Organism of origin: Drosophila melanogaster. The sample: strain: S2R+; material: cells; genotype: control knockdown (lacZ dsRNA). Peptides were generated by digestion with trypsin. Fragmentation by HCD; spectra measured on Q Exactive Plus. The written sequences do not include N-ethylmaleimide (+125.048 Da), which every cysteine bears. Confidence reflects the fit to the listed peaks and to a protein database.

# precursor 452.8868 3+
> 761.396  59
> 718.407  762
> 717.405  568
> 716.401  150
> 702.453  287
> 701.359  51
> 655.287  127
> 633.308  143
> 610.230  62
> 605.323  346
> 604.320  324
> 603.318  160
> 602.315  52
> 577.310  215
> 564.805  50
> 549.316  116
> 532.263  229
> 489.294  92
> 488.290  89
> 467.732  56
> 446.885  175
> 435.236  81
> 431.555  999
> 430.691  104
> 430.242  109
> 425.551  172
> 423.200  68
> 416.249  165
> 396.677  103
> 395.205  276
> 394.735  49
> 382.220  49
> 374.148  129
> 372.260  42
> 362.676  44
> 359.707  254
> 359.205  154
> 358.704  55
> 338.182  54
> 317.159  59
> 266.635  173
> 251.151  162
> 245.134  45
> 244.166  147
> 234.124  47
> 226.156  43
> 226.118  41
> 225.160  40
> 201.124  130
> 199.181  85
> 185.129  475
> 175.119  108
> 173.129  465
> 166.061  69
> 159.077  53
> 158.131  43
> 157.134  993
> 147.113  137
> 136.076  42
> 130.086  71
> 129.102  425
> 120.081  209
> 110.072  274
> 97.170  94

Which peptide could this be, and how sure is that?
RVSSFM(ox)THGYR, very strong

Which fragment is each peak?
- y1 +R, 175.12
- y2 +Y, 338.18
- y3 +G, 395.21
- y4 +H, 532.26
- y4^2, 266.64
- y5 +T, 633.31
- y5^2, 317.16
- b4, 430.24
- b5 +F, 577.31
- b6^2 +M(ox), 362.68
- b2-17^2, 120.08
- b7-64, 761.40
- a5, 549.32
- prec-64^3, 431.56
- prec-18^3, 446.89
- immonium H, 110.07
- immonium Y, 136.08